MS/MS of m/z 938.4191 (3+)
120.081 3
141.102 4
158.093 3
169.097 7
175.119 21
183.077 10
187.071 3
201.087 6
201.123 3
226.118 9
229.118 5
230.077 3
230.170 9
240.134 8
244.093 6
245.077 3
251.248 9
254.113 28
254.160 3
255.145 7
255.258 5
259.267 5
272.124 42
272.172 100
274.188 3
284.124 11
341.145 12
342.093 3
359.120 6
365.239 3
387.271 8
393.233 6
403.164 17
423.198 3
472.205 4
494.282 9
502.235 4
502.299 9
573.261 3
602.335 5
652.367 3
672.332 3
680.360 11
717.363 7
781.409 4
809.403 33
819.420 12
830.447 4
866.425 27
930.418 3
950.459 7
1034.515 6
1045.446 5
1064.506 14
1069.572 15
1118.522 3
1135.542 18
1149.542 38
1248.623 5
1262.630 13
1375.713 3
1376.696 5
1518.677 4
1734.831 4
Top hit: (ac)-ASAMVEDANFEDDQLANMTTDDIVR (90%)
Calculated mass: 2812.2168 Da
Error: +6.6 ppm
Explained intensity: 35%
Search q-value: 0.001
Protein match: TATA-binding protein (KIW84_015806, A0A9D5H0W8)
Neutral mass: 2812.235 Da
Stretches of unproven order: A1-S2, E6-D13, T19-D21
Ions assigned:
120.081 3 F immonium
141.102 4 unknown
158.093 3 y1-NH3
169.097 7 unknown
175.119 21 y1
183.077 10 b2-H2O
187.071 3 unknown
201.087 6 b2
201.123 3 unknown
226.118 9 unknown
229.118 5 unknown
230.077 3 unknown
230.170 9 unknown
240.134 8 unknown
244.093 6 unknown
245.077 3 unknown
251.248 9 unknown
254.113 28 b3-H2O
254.160 3 unknown
255.145 7 unknown
255.258 5 unknown
259.267 5 unknown
272.124 42 b3
272.172 100 unknown
274.188 3 y2
284.124 11 unknown
341.145 12 unknown
342.093 3 unknown
359.120 6 int. DDQ
365.239 3 unknown
387.271 8 y3
393.233 6 unknown
403.164 17 b4
423.198 3 unknown
472.205 4 int. DDQL
494.282 9 unknown
502.235 4 b5
502.299 9 y4
573.261 3 unknown
602.335 5 unknown
652.367 3 unknown
672.332 3 unknown
680.360 11 unknown
717.363 7 unknown
781.409 4 unknown
809.403 33 unknown
819.420 12 y7
830.447 4 unknown
866.425 27 unknown
930.418 3 unknown
950.459 7 y8
1034.515 6 unknown
1045.446 5 unknown
1064.506 14 y9
1069.572 15 unknown
1118.522 3 y10-NH3
1135.542 18 y10
1149.542 38 unknown
1248.623 5 y11
1262.630 13 unknown
1375.713 3 unknown
1376.696 5 y12
1518.677 4 unknown
1734.831 4 unknown

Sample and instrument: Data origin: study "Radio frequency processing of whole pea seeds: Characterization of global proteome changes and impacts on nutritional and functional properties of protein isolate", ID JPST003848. Origin (species): Lathyrus oleraceus subsp. oleraceus. The sample: material: seed protein isolate. The proteins underwent trypsin digestion. Acquired on Q Exactive.